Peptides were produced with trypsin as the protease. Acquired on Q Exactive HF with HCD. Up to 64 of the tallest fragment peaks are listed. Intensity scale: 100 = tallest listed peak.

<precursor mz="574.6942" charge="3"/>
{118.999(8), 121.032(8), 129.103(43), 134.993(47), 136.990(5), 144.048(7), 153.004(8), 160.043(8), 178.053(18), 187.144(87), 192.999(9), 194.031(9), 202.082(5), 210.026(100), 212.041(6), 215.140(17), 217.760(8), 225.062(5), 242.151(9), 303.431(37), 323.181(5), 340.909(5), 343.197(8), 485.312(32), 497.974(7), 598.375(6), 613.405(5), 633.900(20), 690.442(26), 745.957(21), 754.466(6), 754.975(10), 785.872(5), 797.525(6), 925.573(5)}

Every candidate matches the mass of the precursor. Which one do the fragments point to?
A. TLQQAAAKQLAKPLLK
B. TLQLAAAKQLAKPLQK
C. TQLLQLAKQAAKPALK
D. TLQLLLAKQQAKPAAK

TLQLAAAKQLAKPLQK, option B.

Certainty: 0.99
What each peak is:
129.103 → y1-H2O
187.144 → a2
215.140 → b2
343.197 → b3
485.312 → y4
598.375 → y11++
613.405 → y5
633.900 → y12++
690.442 → y13++
745.957 → y14-NH3++
754.466 → y14++
797.525 → y7
925.573 → y8